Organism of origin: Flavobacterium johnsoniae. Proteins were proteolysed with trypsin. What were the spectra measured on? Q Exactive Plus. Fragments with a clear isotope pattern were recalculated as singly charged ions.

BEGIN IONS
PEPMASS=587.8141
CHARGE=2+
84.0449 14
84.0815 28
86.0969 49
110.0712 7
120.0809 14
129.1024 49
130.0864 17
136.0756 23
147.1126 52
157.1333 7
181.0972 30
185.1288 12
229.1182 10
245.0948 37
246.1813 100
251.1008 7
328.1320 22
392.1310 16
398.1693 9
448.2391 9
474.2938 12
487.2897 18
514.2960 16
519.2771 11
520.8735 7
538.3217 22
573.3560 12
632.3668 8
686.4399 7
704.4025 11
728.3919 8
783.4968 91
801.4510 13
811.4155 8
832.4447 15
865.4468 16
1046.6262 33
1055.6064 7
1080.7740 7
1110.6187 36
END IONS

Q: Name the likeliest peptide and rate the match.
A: M[Oxidation]PM[Oxidation]PIVLDVK
Certainty: 99%
Close rivals: none

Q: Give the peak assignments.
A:
y(2): 246.1813
y(7): 783.4968
y(1): 147.1126
imm(L/I): 86.0969
y(1)-H2O: 129.1024
b(2): 245.0948
b(2)-CH4SO: 181.0972
imm(K-NH3): 84.0815
b(3)-CH4SO: 328.1320
internal PIVLD: 538.3217
y(1)-NH3: 130.0864
b(8)-CH4SO: 865.4468
b(3): 392.1310
y(9) 2+: 514.2960
y(4): 474.2938
y(5): 573.3560
internal LD: 229.1182
y(6): 686.4399